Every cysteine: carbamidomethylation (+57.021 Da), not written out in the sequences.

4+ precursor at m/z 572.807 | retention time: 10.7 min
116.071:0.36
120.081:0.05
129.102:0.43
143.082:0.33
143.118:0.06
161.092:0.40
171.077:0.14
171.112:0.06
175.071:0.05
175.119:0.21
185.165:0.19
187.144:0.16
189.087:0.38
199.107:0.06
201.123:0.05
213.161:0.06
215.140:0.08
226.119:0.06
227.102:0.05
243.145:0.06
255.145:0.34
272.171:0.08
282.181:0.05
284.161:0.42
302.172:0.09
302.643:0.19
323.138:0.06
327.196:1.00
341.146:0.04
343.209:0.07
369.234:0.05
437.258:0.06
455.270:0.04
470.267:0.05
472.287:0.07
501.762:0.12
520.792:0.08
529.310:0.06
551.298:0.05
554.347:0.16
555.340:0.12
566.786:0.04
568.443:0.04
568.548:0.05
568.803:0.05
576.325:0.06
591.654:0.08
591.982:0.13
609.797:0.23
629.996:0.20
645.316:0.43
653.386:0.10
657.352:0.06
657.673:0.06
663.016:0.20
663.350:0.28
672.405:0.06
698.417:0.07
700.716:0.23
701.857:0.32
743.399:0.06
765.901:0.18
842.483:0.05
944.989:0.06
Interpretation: STLVDNKKIASESFDGPRPAR
How sure: 99%
Modifications: none | Matched intensity: 61% | Bonds covered: 12 of 20 | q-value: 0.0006 | Observed mass: 2287.199 Da
Peak assignments: 175.119 [y1+ +R], 343.209 [y3+ +PA], 653.386 [y6+ +GPR], 327.196 [y6++], 501.762 [y9++ +SFD], 609.797 [y11++ +SE], 645.316 [y12++ +A], 701.857 [y13++ +I], 765.901 [y14++ +K], 591.654 [y16+++ +NK], 629.996 [y17+++ +D], 663.016 [y18+++ +V], 700.716 [y19+++ +L], 189.087 [b2+ +ST], 302.172 [b3+ +L], 171.077 [b2-H2O+], 284.161 [b3-H2O+], 161.092 [a2+], 568.548 [precursor-NH3++++], 185.165 [int LV-CO], 187.144 [int TL-CO], 213.161 [int LV], 215.140 [int TL], 243.145 [int NK], 120.081 [Imm-F], 568.803 [precursor-NH3++++ isotope], 663.350 [y18+++ isotope]

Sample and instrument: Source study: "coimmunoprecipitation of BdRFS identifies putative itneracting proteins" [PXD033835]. Sample from Brachypodium distachyon. The study looks for proteins that interact with the Brachypodium distachyon Regulator of Stress and Flowering protein (BdRFS) in healthy leaf tissue. An N-terminally His-SUMO-tagged BdRFS, truncated by its first 45 residues to make it soluble, was used as bait for co-immunoprecipitation, and the eluted proteins were identified by LC-MS/MS. Sample details: material: leaf; health: healthy; extract: co-immunoprecipitation eluate, in-gel trypsin digest. enzyme=trypsin. Setup: Q Exactive HF, HCD.